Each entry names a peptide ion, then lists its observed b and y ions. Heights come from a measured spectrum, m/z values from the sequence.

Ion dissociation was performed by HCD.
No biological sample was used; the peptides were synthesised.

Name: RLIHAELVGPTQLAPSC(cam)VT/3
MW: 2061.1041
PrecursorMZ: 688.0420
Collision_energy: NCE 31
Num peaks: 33
110.071 2 immonium H
120.066 11 y1
219.134 11 y2
260.671 1 b4^2
296.190 1 b5^2
360.711 13 b6^2
379.165 7 y3
383.277 4 b3
417.253 21 b7^2
466.197 1 y4
466.787 6 b8^2
495.298 12 b9^2
520.335 6 b4
543.825 3 b10^2
563.249 45 y5
591.373 3 b5
594.348 16 b11^2
634.286 11 y6
658.378 100 b12^2
714.920 86 b13^2
720.415 10 b6
750.438 94 b14^2
833.499 16 b7
842.481 1 b16^2
922.496 5 b17^2
932.568 47 b8
972.030 1 b18^2
989.589 19 b9
1130.551 1 y11
1187.690 4 b11
1315.748 3 b12
1428.832 3 b13
1499.869 8 b14

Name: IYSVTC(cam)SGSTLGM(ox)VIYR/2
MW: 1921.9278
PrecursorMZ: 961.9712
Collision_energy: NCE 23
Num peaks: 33
175.119 22 y1
277.155 22 b2
338.182 48 y2
364.187 24 b3
451.266 35 y3
463.255 4 b4
528.281 4 y9^2
550.335 15 y4
564.303 6 b5
680.323 4 y12^2
697.370 5 y5
724.333 5 b6
730.847 37 y13^2
754.392 73 y6
780.381 24 y14^2
811.365 4 b7
823.897 68 y15^2
867.476 36 y7
905.429 19 y16^2
955.419 7 b9
968.523 32 y8
1055.555 28 y9
1056.467 5 b10
1112.577 67 y10
1169.551 6 b11
1199.609 66 y11
1359.640 76 y12
1460.687 100 y13
1472.676 6 b14
1559.756 13 y14
1585.760 13 b15
1646.788 25 y15
1748.823 5 b16

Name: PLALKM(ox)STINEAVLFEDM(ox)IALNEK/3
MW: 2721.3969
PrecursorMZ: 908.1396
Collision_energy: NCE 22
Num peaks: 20
147.113 22 y1
276.155 18 y2
390.198 58 y3
503.282 38 y4
574.320 29 y5
607.826 17 b11^2
613.292 16 y10^2
643.345 80 b12^2
669.834 23 y11^2
692.879 100 b13^2
719.368 12 y12^2
749.421 70 b14^2
876.430 20 y15^2
887.476 57 b16^2
949.466 38 y8
1018.508 28 b18^2
1078.509 61 y9
1110.568 14 b20^2
1225.577 81 y10
1338.661 49 y11

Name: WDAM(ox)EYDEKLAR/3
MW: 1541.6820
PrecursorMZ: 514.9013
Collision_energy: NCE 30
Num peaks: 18
175.119 30 y1
244.171 18 y4^2
246.156 39 y2
302.114 22 b2
308.692 38 y5^2
359.240 60 y3
366.206 15 y6^2
373.151 3 b3
447.738 25 y7^2
487.335 37 y4
512.259 22 y8^2
585.777 47 y9^2
616.378 37 y5
621.295 71 y10^2
678.809 100 y11^2
731.405 56 y6
894.468 50 y7
1023.511 48 y8

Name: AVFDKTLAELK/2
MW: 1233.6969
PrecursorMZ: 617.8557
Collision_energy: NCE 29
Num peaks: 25
147.113 24 y1
171.113 32 b2
260.197 38 y2
318.181 4 b3
389.239 5 y3
401.755 7 y7^2
423.740 1 b8^2
433.208 6 b4
459.269 7 y8^2
460.277 10 y4
488.261 1 b9^2
532.803 100 y9^2
561.303 3 b5
573.361 9 y5
582.337 19 y10^2
662.351 4 b6
674.408 27 y6
775.435 3 b7
802.503 17 y7
846.472 4 b8
917.530 24 y8
975.515 15 b9
1064.599 42 y9
1088.599 4 b10
1163.667 1 y10

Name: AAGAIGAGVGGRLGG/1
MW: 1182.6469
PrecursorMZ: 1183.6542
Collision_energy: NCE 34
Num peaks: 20
200.103 41 b3
246.145 11 y3
271.140 100 b4
384.224 27 b5
402.246 18 y4
441.246 23 b6
459.267 11 y5
512.283 24 b7
516.289 24 y6
569.304 32 b8
615.357 24 y7
668.373 31 b9
672.379 24 y8
743.416 20 y9
800.437 38 y10
913.521 14 y11
938.517 79 b12
1041.580 13 y13
1108.622 13 b14
1112.617 12 y14